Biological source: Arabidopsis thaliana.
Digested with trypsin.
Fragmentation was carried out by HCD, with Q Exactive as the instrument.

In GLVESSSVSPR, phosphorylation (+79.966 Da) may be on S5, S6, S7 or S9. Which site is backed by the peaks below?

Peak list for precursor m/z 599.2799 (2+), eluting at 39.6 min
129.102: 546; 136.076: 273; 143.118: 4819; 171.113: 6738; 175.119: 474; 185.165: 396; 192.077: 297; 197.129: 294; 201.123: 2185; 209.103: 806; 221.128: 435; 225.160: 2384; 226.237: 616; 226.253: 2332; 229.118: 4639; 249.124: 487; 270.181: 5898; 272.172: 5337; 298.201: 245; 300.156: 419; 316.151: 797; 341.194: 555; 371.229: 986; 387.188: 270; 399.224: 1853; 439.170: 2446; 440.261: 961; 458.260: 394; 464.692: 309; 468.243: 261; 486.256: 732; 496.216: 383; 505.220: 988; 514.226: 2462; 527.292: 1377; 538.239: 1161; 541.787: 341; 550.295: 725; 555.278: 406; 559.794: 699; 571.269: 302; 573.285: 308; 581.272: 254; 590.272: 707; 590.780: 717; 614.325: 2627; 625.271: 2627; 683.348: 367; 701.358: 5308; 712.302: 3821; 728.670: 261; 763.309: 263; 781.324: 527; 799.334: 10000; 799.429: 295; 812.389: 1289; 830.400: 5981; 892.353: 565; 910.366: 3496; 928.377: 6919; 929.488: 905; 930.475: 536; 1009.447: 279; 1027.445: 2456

It is on S9, making the peptide GLVESSSVS[Phospho]PR. The site that agrees with y3 at 439.170 and y4 at 538.239 is S9 and not S7. The signal assigned to y3 at 439.170, y4 at 538.239 and y5 at 625.271 is compatible with S9 and not with S6. A modification at S9 accounts for y3 at 439.170, y5 at 625.271 and y6 at 712.302, whereas one at S5 does not.

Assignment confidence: 99%
Ions assigned: y1 (175.119); y2 (272.172); y3 (439.170); y4 (538.239); y5 (625.271); y6 (712.302); y7 (799.334); y8 (928.377); y8++ (464.692); y9 (1027.445); y9++ (514.226); b2 (171.113); b3 (270.181); b4 (399.224); b5 (486.256); b6 (573.285); y3-H3PO4 (341.194); y4-H3PO4 (440.261); y5-H3PO4 (527.292); y6-H3PO4 (614.325); y7-H3PO4 (701.358); y7-H2O (781.324); y8-H3PO4 (830.400); y8-H2O (910.366); y9-H2O++ (505.220); b5-H2O (468.243); b6-H2O (555.278); a2 (143.118); a4 (371.229); a5 (458.260); p-H3PO4++ (550.295); p-H2O++ (590.272); VE-CO internal (201.123); VE internal (229.118); VES internal (316.151)